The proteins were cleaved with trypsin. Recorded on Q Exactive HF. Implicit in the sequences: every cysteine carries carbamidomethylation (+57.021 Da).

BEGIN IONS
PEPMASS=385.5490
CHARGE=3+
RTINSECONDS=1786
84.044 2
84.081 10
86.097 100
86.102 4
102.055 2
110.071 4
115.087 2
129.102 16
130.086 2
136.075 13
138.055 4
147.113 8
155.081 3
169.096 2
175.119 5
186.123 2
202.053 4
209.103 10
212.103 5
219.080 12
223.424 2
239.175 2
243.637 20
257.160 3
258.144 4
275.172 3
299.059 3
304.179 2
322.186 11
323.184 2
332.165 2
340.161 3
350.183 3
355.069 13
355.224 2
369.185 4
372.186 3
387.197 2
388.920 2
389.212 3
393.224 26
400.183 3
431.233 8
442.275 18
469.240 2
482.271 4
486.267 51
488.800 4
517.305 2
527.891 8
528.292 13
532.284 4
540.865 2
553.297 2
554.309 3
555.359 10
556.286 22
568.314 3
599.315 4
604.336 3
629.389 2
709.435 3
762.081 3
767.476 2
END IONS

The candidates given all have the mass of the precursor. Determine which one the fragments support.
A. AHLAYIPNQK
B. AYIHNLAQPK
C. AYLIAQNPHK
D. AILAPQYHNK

(A)
Totals of matched b and y ions: 9 for A, 1 for B, 1 for C and 1 for D.

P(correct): 0.99
Peaks accounted for: 84.044 Imm-Q-NH3, 84.081 Imm-K-NH3, 86.097 Imm-L/I, 110.071 Imm-H, 129.102 y1-H2O, 130.086 y1-NH3, 136.075 Imm-Y, 147.113 y1, 209.103 b2, 212.103 internal PN, 243.637 y4++, 257.160 y2-H2O, 258.144 y2-NH3, 275.172 y2, 304.179 b3-H2O, 322.186 b3, 340.161 internal PNQ, 372.186 y3-NH3, 389.212 y3, 393.224 b4, 469.240 y4-NH3, 486.267 y4, 528.292 a5, 556.286 b5